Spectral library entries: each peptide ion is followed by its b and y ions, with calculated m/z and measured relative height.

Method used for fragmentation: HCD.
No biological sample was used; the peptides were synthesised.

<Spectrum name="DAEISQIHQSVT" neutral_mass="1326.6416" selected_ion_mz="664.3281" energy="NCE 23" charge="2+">
<mass_to_charge>316.114 899.458 429.198 571.283 571.296 187.071 555.265 1012.542 604.799 1109.522 684.367 812.426 120.066 219.134 757.373 516.230 644.289 894.432 1022.490 1208.591 506.775 434.225 1141.585 511.749 606.815 306.166</mass_to_charge>
<abundance>100.00 82.62 39.60 36.77 36.77 30.76 29.74 29.37 23.34 17.49 17.14 13.75 12.76 10.48 10.27 9.85 9.25 6.03 5.62 5.56 5.54 5.38 4.64 4.02 1.56 1.04</abundance>
<ion>"b3" "y8" "b4" "y5" "y10^2+" "b2" "b10^2+" "y9" "b11^2+" "b10" "y6" "y7" "y1" "y2" "b7" "b5" "b6" "b8" "b9" "b11" "y9^2+" "y4" "y10" "b9^2+" "y11^2+" "y3"</ion>
</Spectrum>

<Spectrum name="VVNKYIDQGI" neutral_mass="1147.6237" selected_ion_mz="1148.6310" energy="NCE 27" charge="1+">
<mass_to_charge>717.429 832.456 604.345 960.515 441.282 950.494 313.187 1017.536 836.451</mass_to_charge>
<abundance>100.00 93.41 80.81 62.30 47.61 31.98 24.28 21.86 16.97</abundance>
<ion>"b6" "b7" "b5" "b8" "b4" "y8" "b3" "b9" "y7"</ion>
</Spectrum>

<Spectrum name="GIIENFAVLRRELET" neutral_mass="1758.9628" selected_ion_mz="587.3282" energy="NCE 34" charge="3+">
<mass_to_charge>795.436 738.894 674.373 171.113 617.351 543.817 284.197 508.298 120.066 647.336 249.108 458.764 803.437 699.896 402.222</mass_to_charge>
<abundance>100.00 82.81 39.82 10.85 5.75 3.42 2.41 1.40 1.20 1.15 0.56 0.52 0.37 0.31 0.25</abundance>
<ion>"y13^2+" "y12^2+" "y11^2+" "b2" "y10^2+" "y9^2+" "b3" "y8^2+" "y1" "y5" "y2" "y7^2+" "y6" "b12^2+" "y6^2+"</ion>
</Spectrum>

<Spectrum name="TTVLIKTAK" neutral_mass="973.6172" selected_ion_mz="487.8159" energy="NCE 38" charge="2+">
<mass_to_charge>673.461 560.377 203.103 319.198 447.293 772.529 147.113 218.150 302.171 386.768 337.234 415.255 873.577 437.292 656.434</mass_to_charge>
<abundance>100.00 72.61 69.78 68.90 64.01 50.59 36.60 19.53 14.54 11.75 11.04 8.84 8.09 4.39 4.24</abundance>
<ion>"y6" "y5" "b2" "y3" "y4" "y7" "y1" "y2" "b3" "y7^2+" "y6^2+" "b4" "y8" "y8^2+" "b6"</ion>
</Spectrum>

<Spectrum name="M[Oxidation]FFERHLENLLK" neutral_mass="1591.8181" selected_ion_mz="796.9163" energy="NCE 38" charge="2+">
<mass_to_charge>610.779 147.113 553.758 260.197 864.382 432.695 489.237 295.111 667.322 487.324 442.180 727.323 1220.552 1106.509 616.366 373.281 1298.722 1151.653 977.466 729.451 866.509</mass_to_charge>
<abundance>100.00 64.16 57.37 49.32 30.00 24.54 16.59 15.83 15.37 12.61 11.33 11.02 10.60 10.44 10.08 8.90 7.49 6.21 4.75 4.48 4.26</abundance>
<ion>"b9^2+" "y1" "b8^2+" "y2" "b6" "b6^2+" "b7^2+" "b2" "b10^2+" "y4" "b3" "b5" "b9" "b8" "y5" "y3" "y10" "y9" "b7" "y6" "y7"</ion>
</Spectrum>

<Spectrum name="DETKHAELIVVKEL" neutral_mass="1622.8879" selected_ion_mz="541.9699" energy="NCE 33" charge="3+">
<mass_to_charge>389.239 406.183 462.725 488.308 587.376 132.102 245.077 519.267 811.358 924.442 700.460 568.801 341.661 306.143 682.315 261.145 1037.526 690.417 611.278 1136.595 294.192 575.845 813.544 346.124 618.335 746.904 1235.663 350.734 639.893 474.219</mass_to_charge>
<abundance>100.00 96.68 93.60 68.31 67.68 57.62 55.96 43.31 42.21 40.77 30.27 25.22 18.65 15.47 14.84 13.71 12.98 11.78 9.66 9.31 8.40 7.89 6.69 6.62 6.62 5.87 3.75 3.56 2.32 1.80</abundance>
<ion>"y3" "b7^2+" "b8^2+" "y4" "y5" "y1" "b2" "b9^2+" "b7" "b8" "y6" "b10^2+" "b6^2+" "b5^2+" "b6" "y2" "b9" "y12^2+" "b5" "b10" "y5^2+" "y10^2+" "y7" "b3" "b11^2+" "b13^2+" "b11" "y6^2+" "y11^2+" "b4"</ion>
</Spectrum>

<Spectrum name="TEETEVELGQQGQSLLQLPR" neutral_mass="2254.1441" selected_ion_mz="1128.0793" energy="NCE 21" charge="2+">
<mass_to_charge>272.172 1324.733 385.256 513.314 1011.595 1566.860 931.425 626.398 1139.653 689.299 818.341 1437.817 590.230 826.515 1244.564 1116.505 1267.712 1742.844 739.482 1983.987 1429.644 1870.903 175.119 1665.928 954.573 988.447 1013.034 1516.676 1629.760 1301.586 948.513 360.140 461.188</mass_to_charge>
<abundance>100.00 66.06 59.52 36.18 35.77 32.84 30.03 29.03 25.51 24.79 23.17 23.01 19.52 18.25 17.47 14.37 13.04 11.13 11.05 10.88 9.27 9.21 8.89 8.25 8.00 7.39 6.12 5.51 5.26 5.24 3.95 3.71 3.67</abundance>
<ion>"y2" "y12" "y3" "y4" "y9" "y14" "b8" "y5" "y10" "b6" "b7" "y13" "b5" "y7" "b11" "b10" "y11" "b16" "y6" "b18" "b13" "b17" "y1" "y15" "y8" "b9" "y18^2+" "b14" "b15" "b12" "y17^2+" "b3" "b4"</ion>
</Spectrum>

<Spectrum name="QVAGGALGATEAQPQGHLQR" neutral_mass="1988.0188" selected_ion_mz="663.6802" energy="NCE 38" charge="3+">
<mass_to_charge>835.453 175.119 610.342 418.230 1034.549 228.134 963.512 1163.592 416.262 1264.639 738.401 1392.698 299.171 303.178 553.320 356.193 817.424 632.823 1335.676 597.336</mass_to_charge>
<abundance>100.00 21.83 18.40 15.01 14.83 13.85 12.98 10.14 10.02 9.38 8.45 8.04 7.39 7.26 6.88 4.41 3.67 2.98 2.35 2.10</abundance>
<ion>"y7" "y1" "y5" "y7^2+" "y9" "b2" "y8" "y10" "y3" "y11" "y6" "y13" "b3" "y2" "y4" "b4" "y16^2+" "y11^2+" "y12" "b7"</ion>
</Spectrum>

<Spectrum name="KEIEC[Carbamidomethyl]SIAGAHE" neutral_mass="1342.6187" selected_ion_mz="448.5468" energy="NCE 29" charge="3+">
<mass_to_charge>484.215 747.334 285.119 413.178 500.271 597.299 660.302 148.060 356.156 242.611 371.229 684.331 860.418 330.655 250.639 258.145 374.171 299.153 422.685 487.206</mass_to_charge>
<abundance>100.00 38.94 35.91 33.30 12.65 11.14 10.08 8.67 7.44 6.71 6.55 5.47 5.06 3.02 2.82 2.32 1.66 1.62 0.69 0.67</abundance>
<ion>"y5" "b6" "y2" "y4" "b4" "y6" "b5" "y1" "y3" "y5^2+" "b3" "y7" "b7" "b5^2+" "b4^2+" "b2" "b6^2+" "y6^2+" "y8^2+" "y9^2+"</ion>
</Spectrum>

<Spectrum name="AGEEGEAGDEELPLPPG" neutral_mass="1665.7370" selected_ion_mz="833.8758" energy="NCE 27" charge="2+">
<mass_to_charge>270.145 173.092 1187.470 1397.607 1074.386 480.282 1284.523 945.343 644.252 593.366</mass_to_charge>
<abundance>100.00 18.74 12.61 11.88 7.52 3.68 2.29 1.91 1.85 1.55</abundance>
<ion>"y3" "y2" "b12" "b14" "b11" "y5" "b13" "b10" "b7" "y6"</ion>
</Spectrum>

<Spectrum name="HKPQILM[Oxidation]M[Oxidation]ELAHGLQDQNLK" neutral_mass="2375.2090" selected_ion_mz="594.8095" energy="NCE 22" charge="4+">
<mass_to_charge>830.395 756.877 706.347 591.627 506.923 587.304 747.057 359.224 886.937 544.618 745.384 432.742 704.359 915.489 625.647 502.298 302.682 487.916 526.778 147.113</mass_to_charge>
<abundance>100.00 57.37 50.10 48.46 31.25 29.22 28.00 26.32 25.76 25.63 25.49 23.56 21.20 20.64 20.17 19.56 19.46 16.78 14.88 13.27</abundance>
<ion>"y14^2+" "y13^2+" "b18^3+" "y15^3+" "b13^3+" "b15^3+" "y19^3+" "b6^2+" "y15^2+" "b14^3+" "y6" "b7^2+" "y18^3+" "y8" "b16^3+" "y4" "b5^2+" "b12^3+" "y9^2+" "y1"</ion>
</Spectrum>

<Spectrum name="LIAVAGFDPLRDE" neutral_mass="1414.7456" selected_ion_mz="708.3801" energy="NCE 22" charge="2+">
<mass_to_charge>948.442 1019.479 298.213 227.175 397.281 468.318 629.325 1189.585 595.296 744.352 1118.548 891.421 787.435 525.340 672.408 577.340 559.777 419.188 510.243 263.087 634.854 651.838 1153.673 997.572 148.060 532.273 1302.669 1268.700 884.488 474.725</mass_to_charge>
<abundance>100.00 92.58 90.38 61.87 60.40 50.63 49.39 45.51 32.84 30.44 23.82 20.59 14.88 12.74 12.74 11.07 10.05 9.81 7.56 7.21 5.62 4.39 4.12 3.07 1.35 1.31 1.13 0.59 0.34 0.34</abundance>
<ion>"y8" "y9" "b3" "b2" "b4" "b5" "y5" "y11" "y11^2+" "y6" "y10" "y7" "b8" "b6" "b7" "b11^2+" "y10^2+" "y3" "y9^2+" "y2" "b12^2+" "y12^2+" "b11" "b10" "y1" "y4" "y12" "b12" "b9" "y8^2+"</ion>
</Spectrum>

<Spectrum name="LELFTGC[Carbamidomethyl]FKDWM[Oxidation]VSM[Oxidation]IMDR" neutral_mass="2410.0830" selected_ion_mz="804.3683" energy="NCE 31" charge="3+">
<mass_to_charge>243.134 954.909 175.119 1028.443 904.385 356.218 768.338 867.406 1084.985 875.875 534.270 421.186 795.859 722.325 1200.521</mass_to_charge>
<abundance>100.00 43.36 40.60 38.57 27.22 26.88 24.98 21.58 16.27 13.60 13.38 11.76 10.87 10.25 7.71</abundance>
<ion>"b2" "y15^2+" "y1" "y16^2+" "y14^2+" "b3" "y6" "y7" "y17^2+" "y13^2+" "y4" "y3" "y12^2+" "y11^2+" "y9"</ion>
</Spectrum>

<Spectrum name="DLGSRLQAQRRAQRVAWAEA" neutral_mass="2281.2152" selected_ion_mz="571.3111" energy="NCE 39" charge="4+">
<mass_to_charge>685.375 665.037 229.118 731.730 641.360 603.010 688.716 529.273 546.308 657.363 642.357 579.331 494.275 219.098 286.140</mass_to_charge>
<abundance>100.00 64.99 51.12 48.88 30.62 29.76 27.54 23.91 19.38 16.16 13.26 12.72 11.99 10.75 10.64</abundance>
<ion>"y18^3+" "b17^3+" "b2" "b19^3+" "b11^2+" "b16^3+" "b18^3+" "b5" "b14^3+" "y11^2+" "b6" "b15^3+" "b13^3+" "y2" "b3"</ion>
</Spectrum>